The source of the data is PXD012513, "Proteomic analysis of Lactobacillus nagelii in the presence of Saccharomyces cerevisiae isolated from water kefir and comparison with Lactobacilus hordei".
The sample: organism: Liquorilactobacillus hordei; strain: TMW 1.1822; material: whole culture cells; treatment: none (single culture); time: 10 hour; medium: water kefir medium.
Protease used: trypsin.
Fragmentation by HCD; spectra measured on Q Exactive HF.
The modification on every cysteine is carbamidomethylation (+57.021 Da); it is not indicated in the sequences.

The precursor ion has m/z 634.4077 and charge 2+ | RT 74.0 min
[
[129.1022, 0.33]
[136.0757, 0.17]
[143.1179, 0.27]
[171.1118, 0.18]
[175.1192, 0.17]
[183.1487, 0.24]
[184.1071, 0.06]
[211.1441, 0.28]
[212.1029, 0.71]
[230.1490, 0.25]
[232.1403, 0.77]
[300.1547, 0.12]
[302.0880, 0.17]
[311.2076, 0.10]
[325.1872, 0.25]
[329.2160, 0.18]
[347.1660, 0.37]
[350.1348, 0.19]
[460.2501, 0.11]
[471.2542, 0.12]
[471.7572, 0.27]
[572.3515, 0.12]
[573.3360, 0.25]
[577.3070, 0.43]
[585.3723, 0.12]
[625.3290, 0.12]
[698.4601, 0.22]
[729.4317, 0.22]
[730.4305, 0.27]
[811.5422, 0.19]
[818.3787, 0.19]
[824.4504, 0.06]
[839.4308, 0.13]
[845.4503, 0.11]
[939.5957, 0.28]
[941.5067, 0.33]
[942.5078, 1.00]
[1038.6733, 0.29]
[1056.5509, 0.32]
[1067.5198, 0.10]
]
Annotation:
  175.1192 y1 +R
  585.3723 y5
  698.4601 y6 +L
  811.5422 y7 +I
  939.5957 y8 +Q
  1038.6733 y9 +V
  230.1490 b2 +TK
  329.2160 b3 +V
  311.2076 b3-H2O
What it could be: {"TKVQILSPIIR": "99%"}
PTMs: none | Calculated monoisotopic mass: 1266.8024 Da | Precursor error: -1.2 ppm | Share of listed intensity explained: 18% | Protein match: UvrABC system protein A (uvrA, A0A3Q8C8Y0) | Organism: Liquorilactobacillus hordei | Residues whose order the peaks leave open: T1-K2, S7-I10